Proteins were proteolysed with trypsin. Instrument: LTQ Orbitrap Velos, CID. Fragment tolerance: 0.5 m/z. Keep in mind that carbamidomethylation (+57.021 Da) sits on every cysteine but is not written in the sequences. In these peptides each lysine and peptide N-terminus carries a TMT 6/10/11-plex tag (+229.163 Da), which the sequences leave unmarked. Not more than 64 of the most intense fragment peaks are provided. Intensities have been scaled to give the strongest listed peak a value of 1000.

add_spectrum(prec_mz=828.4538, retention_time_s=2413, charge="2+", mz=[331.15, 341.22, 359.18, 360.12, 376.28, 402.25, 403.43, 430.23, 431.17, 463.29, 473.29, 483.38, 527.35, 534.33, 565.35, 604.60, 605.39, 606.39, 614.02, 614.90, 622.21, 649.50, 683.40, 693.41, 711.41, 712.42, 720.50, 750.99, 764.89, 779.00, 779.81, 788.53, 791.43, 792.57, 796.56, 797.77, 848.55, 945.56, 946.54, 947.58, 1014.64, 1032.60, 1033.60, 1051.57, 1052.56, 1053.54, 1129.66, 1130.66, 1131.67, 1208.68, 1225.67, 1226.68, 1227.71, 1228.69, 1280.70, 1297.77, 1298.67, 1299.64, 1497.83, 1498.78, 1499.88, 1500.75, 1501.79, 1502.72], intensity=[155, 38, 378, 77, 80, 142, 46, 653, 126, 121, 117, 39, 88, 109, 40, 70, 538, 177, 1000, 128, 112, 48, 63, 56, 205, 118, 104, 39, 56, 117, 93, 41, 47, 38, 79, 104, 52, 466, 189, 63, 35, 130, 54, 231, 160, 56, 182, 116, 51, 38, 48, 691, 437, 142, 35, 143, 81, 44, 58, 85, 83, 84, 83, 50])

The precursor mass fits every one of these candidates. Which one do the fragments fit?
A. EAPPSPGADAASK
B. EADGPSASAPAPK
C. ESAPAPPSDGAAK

Choice A, EAPPSPGADAASK.

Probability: 99%
Peak labels: y11 2+ (614.02); y11 (1226.68); b2 (430.23); y4 (605.39); y8 (945.56); y11 M+1 (1227.71); b1 (359.18); b9 (1051.57); b5 (711.41); y8 M+1 (946.54); y10 (1129.66); b9 M+1 (1052.56); a1 (331.15); y12 (1297.77); a2 (402.25); y9 (1032.60); b2 M+1 (431.17); y2 (463.29); b5 M+1 (712.42); y8 2+ (473.29); y10 M+1 (1130.66); y3 (534.33); y5 (720.50); b3 (527.35); y12 M+1 (1298.67); y1 (376.28); b1 M+1 (360.12); a5 (683.40); b5-H2O (693.41); y7 (848.55); y12 2+ (649.50); y6 (791.43); y10 2+ (565.35); y11-H2O (1208.68); y9-H2O (1014.64)